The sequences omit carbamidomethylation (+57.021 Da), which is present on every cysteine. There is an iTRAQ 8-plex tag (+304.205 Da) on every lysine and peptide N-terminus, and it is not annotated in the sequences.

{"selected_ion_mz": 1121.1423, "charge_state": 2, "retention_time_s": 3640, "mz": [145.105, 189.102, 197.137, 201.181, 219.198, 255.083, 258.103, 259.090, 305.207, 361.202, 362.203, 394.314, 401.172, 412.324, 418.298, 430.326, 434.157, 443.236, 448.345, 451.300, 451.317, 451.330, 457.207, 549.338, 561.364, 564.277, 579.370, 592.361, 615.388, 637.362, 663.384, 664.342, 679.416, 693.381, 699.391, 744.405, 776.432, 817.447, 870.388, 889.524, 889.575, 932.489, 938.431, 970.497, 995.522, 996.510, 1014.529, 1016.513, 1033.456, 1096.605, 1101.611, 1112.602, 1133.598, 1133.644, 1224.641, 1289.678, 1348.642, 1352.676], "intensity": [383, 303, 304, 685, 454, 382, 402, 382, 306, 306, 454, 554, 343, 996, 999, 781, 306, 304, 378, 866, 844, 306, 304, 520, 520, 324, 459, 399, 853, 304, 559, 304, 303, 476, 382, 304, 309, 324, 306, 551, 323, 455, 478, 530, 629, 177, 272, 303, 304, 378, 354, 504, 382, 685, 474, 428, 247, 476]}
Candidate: LMNLLEDISDNIDK - secure
Modifications: only the fixed ones
Molecular formula: C83[13C]14H165N23[15N]2O32S
Bond coverage: 8 of 13
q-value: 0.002
Organism: Arachis hypogaea
Residues whose order the peaks leave open: E6-D7, S9-N11, I12-D13
Marked peaks: 418.298 = b1, 451.317 = y1, 549.338 = b2, 663.384 = b3, 679.416 = y3, 776.432 = y4-NH3, 995.522 = y6, 1112.602 = prec-NH3^2+, 1133.598 = b7, 1352.676 = y9

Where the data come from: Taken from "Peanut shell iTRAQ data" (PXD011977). Organism(s): Arachis hypogaea. Sample details: run type: fraction series; material: shell; extract: high-pH reversed-phase peptide fraction; itraq channels: mixed treatment conditions. Proteins were cut into peptides with trypsin. Analysis was carried out on TripleTOF 5600.